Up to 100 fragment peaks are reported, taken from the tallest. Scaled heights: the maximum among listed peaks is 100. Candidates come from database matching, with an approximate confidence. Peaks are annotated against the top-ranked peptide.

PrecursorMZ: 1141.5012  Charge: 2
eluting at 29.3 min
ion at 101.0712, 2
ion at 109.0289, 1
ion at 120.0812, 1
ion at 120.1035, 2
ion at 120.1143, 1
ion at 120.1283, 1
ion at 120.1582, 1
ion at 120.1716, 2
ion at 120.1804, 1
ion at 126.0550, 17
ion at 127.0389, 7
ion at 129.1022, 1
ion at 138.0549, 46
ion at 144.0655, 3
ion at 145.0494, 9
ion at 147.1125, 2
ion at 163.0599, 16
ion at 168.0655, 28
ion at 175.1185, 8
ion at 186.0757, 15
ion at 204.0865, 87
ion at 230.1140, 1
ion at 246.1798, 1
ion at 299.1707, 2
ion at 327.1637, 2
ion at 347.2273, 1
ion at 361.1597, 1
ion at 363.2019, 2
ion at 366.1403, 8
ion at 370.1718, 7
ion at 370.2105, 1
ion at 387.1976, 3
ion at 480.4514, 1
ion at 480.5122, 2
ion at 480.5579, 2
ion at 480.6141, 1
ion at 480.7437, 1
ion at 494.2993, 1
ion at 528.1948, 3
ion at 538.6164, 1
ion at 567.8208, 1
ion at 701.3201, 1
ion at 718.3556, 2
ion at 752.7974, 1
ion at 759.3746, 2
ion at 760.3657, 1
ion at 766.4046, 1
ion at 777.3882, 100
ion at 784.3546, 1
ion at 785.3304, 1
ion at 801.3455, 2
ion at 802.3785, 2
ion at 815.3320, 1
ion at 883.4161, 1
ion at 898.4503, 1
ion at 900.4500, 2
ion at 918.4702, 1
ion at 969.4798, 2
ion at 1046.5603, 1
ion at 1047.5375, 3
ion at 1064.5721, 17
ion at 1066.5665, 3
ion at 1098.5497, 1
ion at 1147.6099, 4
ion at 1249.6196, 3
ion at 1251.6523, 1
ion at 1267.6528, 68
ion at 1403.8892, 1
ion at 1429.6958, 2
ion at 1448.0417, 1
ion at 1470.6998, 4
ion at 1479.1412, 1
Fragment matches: 147.1125 (y_1+ +K); 246.1798 (y_2+ +V); 347.2273 (y_3+ +T); 494.2993 (y_4+ +F); 766.4046 (y_7+ +ASN); 299.1707 (b_3+ +VAQ); 370.2105 (b_4+ +A); 718.3556 (b_7+ +SNF); 918.4702 (b_9+ +TV); 129.1022 (y_1-H2O+); 701.3201 (b_7-NH3+); 802.3785 (b_8-NH3+); 900.4500 (b_9-H2O+); 138.0549 (HexNAc fragment); 144.0655 (HexNAc fragment); 168.0655 (HexNAc-2H2O); 186.0757 (HexNAc-H2O); 204.0865 (HexNAc); 366.1403 (HexHexNAc); 528.1948 (Hex2HexNAc); 1064.5721 (Y0+); 1267.6528 (Y1+); 101.0712 (immonium Q); 120.0812 (immonium F)
Rank 1: VAQASN[+1216.4229]FTVK selected as M+1
Est. probability: 90%
Modified residues: an N-glycan of composition HexNAc2Hex5 on N6 | Theoretical neutral mass: 2279.9891 Da | Matched intensity: 56% | Protein match: LD29322p (Dmel\CG8507, Q9VH64) | Position in protein: 294-303 | Taxon: Drosophila melanogaster

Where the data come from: This one is from Drosophila melanogaster. The digestion used trypsin. MS instrument: Q Exactive | fragmentation: HCD.